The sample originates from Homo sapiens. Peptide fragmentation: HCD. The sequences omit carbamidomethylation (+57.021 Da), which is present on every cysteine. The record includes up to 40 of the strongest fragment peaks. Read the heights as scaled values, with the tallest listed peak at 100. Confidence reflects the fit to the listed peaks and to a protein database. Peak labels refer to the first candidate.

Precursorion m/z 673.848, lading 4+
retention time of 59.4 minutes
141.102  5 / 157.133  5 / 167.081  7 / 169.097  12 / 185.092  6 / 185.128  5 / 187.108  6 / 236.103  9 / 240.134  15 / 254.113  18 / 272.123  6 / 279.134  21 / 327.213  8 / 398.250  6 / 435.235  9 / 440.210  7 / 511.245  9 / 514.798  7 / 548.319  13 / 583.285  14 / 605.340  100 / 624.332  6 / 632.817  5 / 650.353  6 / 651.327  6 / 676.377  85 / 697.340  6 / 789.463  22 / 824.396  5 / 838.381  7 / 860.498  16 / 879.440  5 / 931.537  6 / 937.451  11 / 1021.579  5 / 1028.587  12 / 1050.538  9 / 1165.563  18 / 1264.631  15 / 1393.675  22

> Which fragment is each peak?
279.13 (y2), 435.24 (y3), 548.32 (y4), 605.34 (y5), 676.38 (y6), 789.46 (y7), 860.50 (y8), 931.54 (y9), 1028.59 (y10), 514.80 (y10^2), 650.35 (y13^2), 838.38 (b7), 937.45 (b8), 1050.54 (b9), 1165.56 (b10), 583.29 (b10^2), 1264.63 (b11), 632.82 (b11^2), 1393.68 (b12), 697.34 (b12^2), 141.10 (internal PA-28), 157.13 (internal AL-28), 167.08 (internal PS-18), 169.10 (internal PA), 185.09 (internal PS), 185.13 (internal AL), 240.13 (internal PAA), 254.11 (internal PSS-18), 272.12 (internal PSS), 327.21 (internal GLR), 398.25 (internal AGLR), 440.21 (internal PSSPA)

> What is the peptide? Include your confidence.
ASEQVWHVLDVEPSSPAALAGLRPY (prob. 99%)

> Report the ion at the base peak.
m/z 605.340 is identified as y5, representing the last 5 residues (GLRPY), charge 1+.